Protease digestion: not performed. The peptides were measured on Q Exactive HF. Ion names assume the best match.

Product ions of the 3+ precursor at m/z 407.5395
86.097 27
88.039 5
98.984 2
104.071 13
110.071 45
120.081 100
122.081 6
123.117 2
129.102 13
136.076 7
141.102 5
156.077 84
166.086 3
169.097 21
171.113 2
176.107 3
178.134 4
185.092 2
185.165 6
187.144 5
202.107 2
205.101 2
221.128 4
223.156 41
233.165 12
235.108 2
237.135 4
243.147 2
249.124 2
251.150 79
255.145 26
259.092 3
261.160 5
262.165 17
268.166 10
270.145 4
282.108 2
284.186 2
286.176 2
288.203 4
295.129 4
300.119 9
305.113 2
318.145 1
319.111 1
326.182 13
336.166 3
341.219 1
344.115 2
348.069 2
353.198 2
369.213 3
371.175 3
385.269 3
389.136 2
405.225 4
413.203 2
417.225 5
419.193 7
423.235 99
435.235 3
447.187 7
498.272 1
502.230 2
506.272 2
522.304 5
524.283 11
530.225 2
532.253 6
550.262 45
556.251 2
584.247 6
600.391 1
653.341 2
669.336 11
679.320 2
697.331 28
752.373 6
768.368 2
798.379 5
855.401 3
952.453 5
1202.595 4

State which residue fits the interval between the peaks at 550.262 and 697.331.
The gap equals 147.069 and corresponds to phenylalanine (F), which has a residue mass of 147.068.

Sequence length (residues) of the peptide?
A total of 11 residues.

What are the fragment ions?
156.077 is y1, 255.145 is y2, 326.182 is y3, 423.235 is y4, 524.283 is y5, 251.150 is b2, 435.235 is b4, 550.262 is b5, 697.331 is b6, 798.379 is b7, 237.135 is y2-H2O, 405.225 is y4-H2O, 506.272 is y5-H2O, 653.341 is y6-H2O, 768.368 is y7-H2O, 855.401 is y8-H2O, 952.453 is y9-H2O, 417.225 is b4-H2O, 532.253 is b5-H2O, 679.320 is b6-H2O, 223.156 is a2, 669.336 is a6, 141.102 is internal PA-CO, 169.097 is internal PA, 171.113 is internal AV, 185.092 is internal PS, 221.128 is internal FT-CO, 249.124 is internal FT, 268.166 is internal PAV, 270.145 is internal TPA, 282.108 is internal PSD-H2O, 300.119 is internal PSD, 369.213 is internal TPAV, 413.203 is internal LPSD, 447.187 is internal PSDF, 86.097 is immonium L/I, 88.039 is immonium D, 110.071 is immonium H, 120.081 is immonium F

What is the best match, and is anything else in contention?
HLPSDFTPAVH (0.99)